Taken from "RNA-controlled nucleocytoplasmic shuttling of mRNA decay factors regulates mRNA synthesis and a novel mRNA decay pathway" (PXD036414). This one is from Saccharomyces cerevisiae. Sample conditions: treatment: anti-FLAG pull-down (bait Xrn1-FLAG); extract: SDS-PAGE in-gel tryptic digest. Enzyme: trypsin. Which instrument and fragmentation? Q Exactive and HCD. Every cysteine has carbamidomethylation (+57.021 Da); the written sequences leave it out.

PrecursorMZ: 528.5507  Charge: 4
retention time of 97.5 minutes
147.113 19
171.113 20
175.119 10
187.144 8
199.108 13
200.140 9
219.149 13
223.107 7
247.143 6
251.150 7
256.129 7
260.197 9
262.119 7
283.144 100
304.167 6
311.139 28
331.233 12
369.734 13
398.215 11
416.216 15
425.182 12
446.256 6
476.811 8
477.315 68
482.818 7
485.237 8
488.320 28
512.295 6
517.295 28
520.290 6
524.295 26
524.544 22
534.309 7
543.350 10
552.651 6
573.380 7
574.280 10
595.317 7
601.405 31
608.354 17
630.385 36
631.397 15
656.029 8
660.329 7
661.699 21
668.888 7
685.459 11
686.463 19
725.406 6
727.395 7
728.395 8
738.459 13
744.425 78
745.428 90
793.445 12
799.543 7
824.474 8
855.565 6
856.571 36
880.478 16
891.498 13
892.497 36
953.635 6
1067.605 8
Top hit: KSLEHQNFYLLHLSLLR (0.90)
Calculated monoisotopic mass: 2110.1687 Da; Matched intensity: 18%; Bonds covered: 7 of 16; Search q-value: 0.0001; Observed mass: 2110.174 Da
Interpreted peaks:
y1 175.119
b5+++ 199.108
y6++ 369.734
y8++ 482.818
y4 488.320
prec-NH3++++ 524.295
prec-NH3++++ iso1 524.544
b9++ 574.280
b5 595.317
y5 601.405
y16+++ 661.699
y6 738.459
Another precursor seems to contribute: VFGLVSGVVNVSHLR [z=3] - b2 247.143, b3 304.167, y4 512.295, y6 725.406, y7 824.474